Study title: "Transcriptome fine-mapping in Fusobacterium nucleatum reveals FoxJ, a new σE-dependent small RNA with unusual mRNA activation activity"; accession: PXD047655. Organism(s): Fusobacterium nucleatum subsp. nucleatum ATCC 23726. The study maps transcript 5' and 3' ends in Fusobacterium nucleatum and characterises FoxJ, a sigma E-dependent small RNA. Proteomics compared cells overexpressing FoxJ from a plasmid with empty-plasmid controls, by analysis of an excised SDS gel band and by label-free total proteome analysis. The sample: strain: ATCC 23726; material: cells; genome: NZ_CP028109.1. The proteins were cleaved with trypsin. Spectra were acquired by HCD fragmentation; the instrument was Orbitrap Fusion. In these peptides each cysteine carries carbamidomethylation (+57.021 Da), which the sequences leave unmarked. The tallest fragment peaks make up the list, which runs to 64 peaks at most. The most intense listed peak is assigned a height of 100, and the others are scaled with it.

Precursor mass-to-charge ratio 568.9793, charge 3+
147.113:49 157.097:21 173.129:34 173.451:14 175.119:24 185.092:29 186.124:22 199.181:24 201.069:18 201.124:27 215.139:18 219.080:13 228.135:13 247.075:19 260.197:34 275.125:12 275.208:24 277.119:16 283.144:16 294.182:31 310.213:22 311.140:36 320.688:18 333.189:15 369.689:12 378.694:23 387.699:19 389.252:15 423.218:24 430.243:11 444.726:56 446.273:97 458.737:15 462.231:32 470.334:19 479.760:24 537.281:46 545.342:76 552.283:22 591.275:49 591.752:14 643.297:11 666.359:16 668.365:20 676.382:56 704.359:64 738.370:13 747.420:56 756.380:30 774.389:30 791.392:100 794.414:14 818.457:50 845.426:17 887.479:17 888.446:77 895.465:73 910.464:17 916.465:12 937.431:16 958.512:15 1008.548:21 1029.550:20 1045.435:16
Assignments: 147.113 -> y1, 275.208 -> y2, 378.694 -> b7-H2O(2+), 387.699 -> b7(2+), 389.252 -> y4, 446.273 -> y5, 479.760 -> b9(2+), 545.342 -> y6, 676.382 -> y7, 747.420 -> y8, 756.380 -> b7-H2O, 774.389 -> b7, 818.457 -> y9, 887.479 -> b8, 958.512 -> b9, 1029.550 -> b10
Top hit: IPHHSTTLAAMVGGGKK
Match probability: 99%
Next best: -
Calculated monoisotopic mass: 1703.9141 Da; Mass error: +1.1 ppm; Share of listed intensity explained: 32%; Protein match: Mg chelatase-like protein (comM, D5RF98); Species: Fusobacterium nucleatum
Probably mixed in: MDPSLEEASR (2+, m/z 567.76): 175.119 -> y1, 247.075 -> b2, 333.189 -> y3, 462.231 -> y4, 591.275 -> y5, 704.359 -> y6, 791.392 -> y7, 888.446 -> y8